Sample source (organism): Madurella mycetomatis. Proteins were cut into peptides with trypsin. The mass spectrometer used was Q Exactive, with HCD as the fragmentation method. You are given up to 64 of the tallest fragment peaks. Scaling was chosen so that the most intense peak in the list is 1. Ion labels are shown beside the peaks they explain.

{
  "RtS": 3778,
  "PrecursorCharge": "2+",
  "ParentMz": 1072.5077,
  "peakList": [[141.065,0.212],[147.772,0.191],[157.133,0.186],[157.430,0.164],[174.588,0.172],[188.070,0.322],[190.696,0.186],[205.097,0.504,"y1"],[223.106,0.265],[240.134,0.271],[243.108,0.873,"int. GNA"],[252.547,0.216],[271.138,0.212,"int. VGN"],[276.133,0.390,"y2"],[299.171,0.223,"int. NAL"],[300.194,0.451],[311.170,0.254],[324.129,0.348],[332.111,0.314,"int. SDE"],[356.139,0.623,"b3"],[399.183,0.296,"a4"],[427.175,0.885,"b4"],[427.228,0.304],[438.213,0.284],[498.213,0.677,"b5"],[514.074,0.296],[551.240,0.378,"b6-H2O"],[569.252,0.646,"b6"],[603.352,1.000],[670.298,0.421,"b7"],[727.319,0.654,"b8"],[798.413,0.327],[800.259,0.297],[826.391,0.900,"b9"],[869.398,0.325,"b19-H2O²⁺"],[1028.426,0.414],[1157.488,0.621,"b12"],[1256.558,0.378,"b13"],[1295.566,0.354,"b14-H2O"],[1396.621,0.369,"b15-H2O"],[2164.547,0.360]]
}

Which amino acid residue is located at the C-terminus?
Tryptophan, written W.

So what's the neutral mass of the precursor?
2143.001 Da, found by subtracting 1.00728 from the m/z and multiplying the difference by 2.

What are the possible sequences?
* MSHAAATGVSDEVGTVGNALAW - 0.99

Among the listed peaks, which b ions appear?
b3, b4, b5, b6, b7, b8, b9, b12 and b13.